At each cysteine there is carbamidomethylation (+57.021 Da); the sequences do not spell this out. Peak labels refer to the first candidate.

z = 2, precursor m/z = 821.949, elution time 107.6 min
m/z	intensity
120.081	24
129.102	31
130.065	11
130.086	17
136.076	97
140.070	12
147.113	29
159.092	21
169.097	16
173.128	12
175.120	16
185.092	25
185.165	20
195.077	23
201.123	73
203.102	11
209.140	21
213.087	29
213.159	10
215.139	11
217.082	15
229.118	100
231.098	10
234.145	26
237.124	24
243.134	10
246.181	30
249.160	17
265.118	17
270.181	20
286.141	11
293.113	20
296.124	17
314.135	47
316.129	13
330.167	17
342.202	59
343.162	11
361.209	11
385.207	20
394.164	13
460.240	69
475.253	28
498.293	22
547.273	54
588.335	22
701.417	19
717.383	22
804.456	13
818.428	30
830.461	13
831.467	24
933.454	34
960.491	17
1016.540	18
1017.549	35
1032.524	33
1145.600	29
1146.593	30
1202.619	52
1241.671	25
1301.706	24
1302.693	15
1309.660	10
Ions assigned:
* 147.113 = y1 +K
* 234.145 = y2 +S
* 460.240 = y4 +PE
* 547.273 = y5 +S
* 717.383 = y7 +GI
* 818.428 = y8 +T
* 933.454 = y9 +D
* 1032.524 = y10 +V
* 1145.600 = y11 +L
* 1202.619 = y12 +G
* 1301.706 = y13 +V
* 229.118 = b2 +DI
* 342.202 = b3 +I
* 498.293 = b5 +VG
* 129.102 = y1-H2O
* 130.086 = y1-NH3
* 201.123 = a2
* 185.092 = internal SP
* 185.165 = internal IV-CO
* 213.159 = internal IV
* 217.082 = internal DT
* 270.181 = internal IVG
* 296.124 = internal SPE-H2O
* 314.135 = internal SPE
* 385.207 = internal GLVD
Call: DIIVGLVDTGISPESK
Confidence: high
Formula: C72H123N17O26
Monoisotopic mass: 1641.8825 Da
Explained intensity: 53%
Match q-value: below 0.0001
From protein: Subtilisin-like protease (LOC100781249, I1MKD2)
Observed mass: 1641.883 Da
Order not fixed by the main ion series: D1-I2, G10-I11, P13-E14

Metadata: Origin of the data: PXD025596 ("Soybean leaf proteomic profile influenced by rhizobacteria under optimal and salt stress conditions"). This one is from Glycine max. Recorded for this sample: material: leaf; setting: growth chamber, vermiculite; time: 28 days after planting. Digestion enzyme: trypsin. The peptides were measured on Q Exactive HF.